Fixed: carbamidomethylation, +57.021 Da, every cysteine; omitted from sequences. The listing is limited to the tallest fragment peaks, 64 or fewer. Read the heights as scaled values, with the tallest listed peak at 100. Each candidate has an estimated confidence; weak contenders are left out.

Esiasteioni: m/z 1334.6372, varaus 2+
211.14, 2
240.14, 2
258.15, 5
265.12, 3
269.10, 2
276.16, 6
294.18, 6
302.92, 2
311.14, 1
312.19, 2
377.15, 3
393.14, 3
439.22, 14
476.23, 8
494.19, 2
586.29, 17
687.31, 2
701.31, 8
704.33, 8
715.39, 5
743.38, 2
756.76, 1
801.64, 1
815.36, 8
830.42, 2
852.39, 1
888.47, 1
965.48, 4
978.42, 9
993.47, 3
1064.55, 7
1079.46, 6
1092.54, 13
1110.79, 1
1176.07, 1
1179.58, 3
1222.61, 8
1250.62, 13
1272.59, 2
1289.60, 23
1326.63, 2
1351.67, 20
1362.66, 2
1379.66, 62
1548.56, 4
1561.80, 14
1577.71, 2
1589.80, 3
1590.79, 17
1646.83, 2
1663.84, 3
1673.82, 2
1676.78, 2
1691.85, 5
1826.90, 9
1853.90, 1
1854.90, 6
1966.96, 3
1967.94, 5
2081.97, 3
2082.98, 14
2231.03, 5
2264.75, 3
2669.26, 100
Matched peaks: 211.14 internal PL, 258.15 y2-H2O, 265.12 internal TY, 276.16 y2, 294.18 internal PLT-H2O, 311.14 internal FY, 312.19 internal PLT, 377.15 internal NDF, 393.14 internal YND, 439.22 y3, 476.23 b4, 494.19 internal TYND, 586.29 y4, 701.31 y5, 704.33 internal PLTYND, 715.39 a7, 743.38 b7, 815.36 y6, 830.42 b8, 965.48 a9, 978.42 y7, 993.47 b9, 1064.55 a10, 1079.46 y8, 1092.54 b10, 1179.58 b11, 1222.61 a12, 1250.62 b12, 1272.59 y10-NH3, 1289.60 y10, 1351.67 a13, 1379.66 b13, 1561.80 a15, 1589.80 b15, 1673.82 b16-NH3, 1853.90 b17, 1967.94 b18, 2082.98 b19
Top candidate: FGDRPAVSYVSAEPLTYNDFYEK (very high)
Backbone bonds with an ion: 15 of 22
Observed mass: 2667.260 Da
Residues the ladder does not order: F1-R4, P5-V7, P14-L15, E22-K23

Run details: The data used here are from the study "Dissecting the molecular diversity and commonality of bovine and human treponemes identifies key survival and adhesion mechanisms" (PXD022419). Recorded for this sample: organism: Treponema phagedenis; material: cell pellet. Proteins were digested with trypsin. Spectrometer: Q Exactive.